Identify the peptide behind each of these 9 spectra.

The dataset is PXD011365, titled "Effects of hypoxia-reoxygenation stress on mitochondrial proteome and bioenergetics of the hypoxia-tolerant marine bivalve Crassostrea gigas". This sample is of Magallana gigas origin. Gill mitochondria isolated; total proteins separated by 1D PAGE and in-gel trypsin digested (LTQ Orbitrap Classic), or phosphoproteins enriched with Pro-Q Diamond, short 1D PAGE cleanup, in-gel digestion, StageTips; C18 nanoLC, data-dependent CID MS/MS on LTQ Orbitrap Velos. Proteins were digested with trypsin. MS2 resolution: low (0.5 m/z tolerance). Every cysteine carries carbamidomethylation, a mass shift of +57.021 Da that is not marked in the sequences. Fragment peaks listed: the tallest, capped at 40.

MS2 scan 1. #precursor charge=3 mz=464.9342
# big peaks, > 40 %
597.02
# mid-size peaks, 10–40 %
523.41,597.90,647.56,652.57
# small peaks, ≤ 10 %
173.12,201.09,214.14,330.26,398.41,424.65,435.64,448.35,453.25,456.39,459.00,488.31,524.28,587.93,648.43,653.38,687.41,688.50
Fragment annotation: {"y9++": 523.41, "y10++ +F": 597.02, "y11++ +T": 647.56, "b2 +VT": 201.09, "y10-H2O++": 587.93, "a2": 173.12, "precursor-H2O+++": 459.00}
Leading candidate: VTFPAQLDVFKK
P(correct): 90%

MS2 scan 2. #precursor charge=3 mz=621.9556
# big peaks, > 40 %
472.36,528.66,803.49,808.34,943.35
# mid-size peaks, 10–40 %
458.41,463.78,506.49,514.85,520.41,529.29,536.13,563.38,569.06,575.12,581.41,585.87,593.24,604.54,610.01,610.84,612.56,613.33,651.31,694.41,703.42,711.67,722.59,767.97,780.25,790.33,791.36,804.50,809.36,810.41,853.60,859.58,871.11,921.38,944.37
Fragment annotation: {"y4": 593.24, "y5 +T": 694.41, "y6 +N": 808.34, "y7 +I": 921.38, "b8": 943.35, "b8++": 472.36, "b9++ +I": 528.66, "b10++ +N": 585.87, "b14++": 859.58, "y6-H2O": 790.33, "y9++ or y4-H2O": 575.12, "y6 isotope": 809.36, "b8 isotope": 944.37}
Leading candidate: NFDHAMNLINTWMEK
P(correct): 90%

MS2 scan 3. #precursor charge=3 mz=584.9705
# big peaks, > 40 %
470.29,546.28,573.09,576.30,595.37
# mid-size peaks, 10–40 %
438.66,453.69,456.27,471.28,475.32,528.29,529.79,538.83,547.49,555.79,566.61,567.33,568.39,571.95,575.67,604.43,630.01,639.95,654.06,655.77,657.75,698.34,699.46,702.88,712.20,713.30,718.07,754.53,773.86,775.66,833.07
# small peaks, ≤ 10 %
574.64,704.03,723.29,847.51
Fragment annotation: {"y4": 475.32, "y5 +A": 546.28, "y8 +STI": 847.51, "y11++ +NAV": 566.61, "b9++": 453.69, "b13++": 639.95, "b15++ +QT": 754.53, "b12-H2O++": 595.37, "b12++ or b6-H2O": 604.43}
Leading candidate: DGQAIHNAVSTIAQTAR
P(correct): 90%

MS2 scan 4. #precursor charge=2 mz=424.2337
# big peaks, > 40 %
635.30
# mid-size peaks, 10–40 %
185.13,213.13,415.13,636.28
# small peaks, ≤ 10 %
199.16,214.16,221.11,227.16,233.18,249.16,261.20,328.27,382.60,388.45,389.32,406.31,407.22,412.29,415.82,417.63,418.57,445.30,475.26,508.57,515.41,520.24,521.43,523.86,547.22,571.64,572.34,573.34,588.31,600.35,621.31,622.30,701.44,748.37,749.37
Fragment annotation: {"y4": 520.24, "y5 +D": 635.30, "y6 +I": 748.37, "b2 +VI": 213.13, "b3 +D": 328.27, "b5 +ML": 572.34, "a2": 185.13, "precursor-H2O++": 415.13, "y4 isotope": 521.43, "b5 isotope": 573.34, "y5 isotope": 636.28, "y6 isotope": 749.37}
Leading candidate: VIDMLEK
P(correct): 99%

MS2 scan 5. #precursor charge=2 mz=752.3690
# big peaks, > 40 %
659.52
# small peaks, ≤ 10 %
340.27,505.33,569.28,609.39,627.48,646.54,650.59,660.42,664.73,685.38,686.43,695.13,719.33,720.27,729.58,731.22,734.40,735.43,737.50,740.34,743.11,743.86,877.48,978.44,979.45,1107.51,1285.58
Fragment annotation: {"y4": 505.33, "y8": 978.44, "y11++ +PLE": 659.52, "b6": 627.48, "y6-H2O": 731.22, "y11-H2O++": 650.59, "y8 isotope": 979.45}
Leading candidate: SVPLETQPM[Oxidation]TEQK
P(correct): 90%

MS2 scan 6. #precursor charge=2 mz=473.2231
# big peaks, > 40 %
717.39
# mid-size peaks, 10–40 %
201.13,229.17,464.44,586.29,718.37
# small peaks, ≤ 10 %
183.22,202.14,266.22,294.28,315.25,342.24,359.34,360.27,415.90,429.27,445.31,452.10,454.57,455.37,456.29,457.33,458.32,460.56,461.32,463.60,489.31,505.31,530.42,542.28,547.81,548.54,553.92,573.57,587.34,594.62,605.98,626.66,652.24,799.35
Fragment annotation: {"y2 +FK": 294.28, "y3 +Y": 457.33, "y4 +E": 586.29, "y5 +M": 717.39, "y5++": 359.34, "y6++ +L": 415.90, "b2 +DL": 229.17, "b3 +M": 360.27, "b4 +E": 489.31, "b5 +Y": 652.24, "b6 +F": 799.35, "b3-H2O": 342.24, "a2": 201.13, "precursor-H2O++": 464.44, "y4 isotope": 587.34, "y5 isotope": 718.37}
Leading candidate: DLMEYFK
P(correct): 99%

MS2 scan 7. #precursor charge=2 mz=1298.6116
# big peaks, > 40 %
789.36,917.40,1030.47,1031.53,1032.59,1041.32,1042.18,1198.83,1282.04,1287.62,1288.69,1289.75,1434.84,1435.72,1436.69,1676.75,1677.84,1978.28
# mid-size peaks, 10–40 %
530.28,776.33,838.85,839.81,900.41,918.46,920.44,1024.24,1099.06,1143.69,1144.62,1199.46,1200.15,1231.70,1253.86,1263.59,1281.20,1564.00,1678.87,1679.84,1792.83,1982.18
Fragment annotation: {"y5": 530.28, "y7 +CV": 789.36, "y8 +Q": 917.40, "y9 +L": 1030.47, "y10 +I": 1143.69, "y12 +GS": 1287.62, "y13 +F": 1434.84, "y15 +NK": 1676.75, "y15++": 838.85, "y18++ +ECD": 1041.32, "y21++ +SID": 1198.83, "y22++ +E": 1263.59, "b8": 920.44, "y8-NH3": 900.41, "y8 isotope": 918.46, "y10 isotope": 1144.62}
Leading candidate: AESIDECDNKFGSILQCVQAGVR
P(correct): 99%

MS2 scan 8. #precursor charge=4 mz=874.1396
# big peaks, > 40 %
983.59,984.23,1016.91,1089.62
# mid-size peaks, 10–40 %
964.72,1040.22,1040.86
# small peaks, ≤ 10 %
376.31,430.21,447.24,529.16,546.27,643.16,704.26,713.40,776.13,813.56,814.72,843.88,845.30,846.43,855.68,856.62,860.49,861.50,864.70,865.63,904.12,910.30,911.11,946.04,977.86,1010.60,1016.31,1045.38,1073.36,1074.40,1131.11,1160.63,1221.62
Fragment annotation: {"y6": 704.26, "y24+++": 910.30, "y25+++ +Y": 964.72, "y27+++ +VG": 1016.91, "b3 +NNF": 376.31, "b5 +AV": 546.27, "y7-H2O": 846.43, "y26-H2O+++ or y26-NH3+++": 977.86, "y29+++ or y19++": 1089.62}
Leading candidate: NNFAVGYEASDFTIHTNVNDGAEYCGSIYHK
P(correct): 90%

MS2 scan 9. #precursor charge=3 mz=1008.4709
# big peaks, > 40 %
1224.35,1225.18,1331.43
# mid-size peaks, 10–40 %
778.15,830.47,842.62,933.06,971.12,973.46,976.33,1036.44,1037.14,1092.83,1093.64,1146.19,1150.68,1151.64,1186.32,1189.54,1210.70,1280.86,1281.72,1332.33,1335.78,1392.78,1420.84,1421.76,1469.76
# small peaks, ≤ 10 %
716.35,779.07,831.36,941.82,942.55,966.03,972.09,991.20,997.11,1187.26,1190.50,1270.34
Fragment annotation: {"y7": 716.35, "y15++": 778.15, "y16++ +E": 842.62, "y18++ +EQ": 971.12, "y19++ +M": 1036.44, "y21++ +DL": 1150.68, "y22++ +F": 1224.35, "y23++ +I": 1280.86, "y24++ +T": 1331.43, "b13": 1469.76, "y12-H2O": 1189.54, "y12-H2O isotope": 1190.50}
Leading candidate: GAAYTIFDLMEQEPHIDSSSDAGEKPSK
P(correct): 90%